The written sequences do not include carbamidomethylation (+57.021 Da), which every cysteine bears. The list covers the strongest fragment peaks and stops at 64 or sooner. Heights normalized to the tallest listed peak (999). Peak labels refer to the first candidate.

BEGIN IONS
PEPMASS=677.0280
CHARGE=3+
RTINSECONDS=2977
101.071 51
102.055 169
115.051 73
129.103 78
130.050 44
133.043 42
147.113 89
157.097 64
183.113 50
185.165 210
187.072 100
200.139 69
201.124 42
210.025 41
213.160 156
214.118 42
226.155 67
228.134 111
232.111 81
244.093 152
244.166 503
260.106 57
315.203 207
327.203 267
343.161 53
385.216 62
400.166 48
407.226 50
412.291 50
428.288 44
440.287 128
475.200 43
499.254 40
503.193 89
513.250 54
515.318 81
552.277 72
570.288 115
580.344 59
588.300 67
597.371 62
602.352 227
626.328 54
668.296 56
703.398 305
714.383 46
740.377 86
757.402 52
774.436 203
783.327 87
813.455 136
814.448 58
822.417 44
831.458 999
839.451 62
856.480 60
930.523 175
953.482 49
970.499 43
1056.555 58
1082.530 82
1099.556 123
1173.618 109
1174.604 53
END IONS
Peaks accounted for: {"102.055": "Imm-E", "115.051": "internal GG", "129.103": "y1-18", "133.043": "Imm-C(cam)", "147.113": "y1", "157.097": "internal VG", "183.113": "internal SL-18", "185.165": "a2", "187.072": "internal GE", "200.139": "internal NL-28", "201.124": "internal SL", "213.160": "b2", "214.118": "internal VN", "226.155": "y2-18", "228.134": "internal NL", "232.111": "internal CV-28", "244.093": "internal GGE", "244.166": "y2", "260.106": "internal CV", "315.203": "y3", "327.203": "b3", "343.161": "internal VGGE", "407.226": "y9-18(2+)", "412.291": "a4", "428.288": "y4", "440.287": "b4", "515.318": "y5", "580.344": "b5-17", "597.371": "b5", "602.352": "y6", "703.398": "y7", "740.377": "b6-17", "757.402": "b6", "774.436": "y8", "831.458": "y9", "839.451": "b7-17", "930.523": "y10", "953.482": "b9-17", "1082.530": "b10-17", "1099.556": "b10", "1173.618": "y13"}
Top candidate: IVNLR(+0.98)CVGGEVGATSSLAPK (good)
Calculated monoisotopic mass: 2028.0674 Da; Mass error: -2.6 ppm; Matched intensity: 80%; Bond coverage: 16 of 19; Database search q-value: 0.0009

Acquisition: The digestion used trypsin. Spectra were acquired by HCD fragmentation; the instrument was Q Exactive.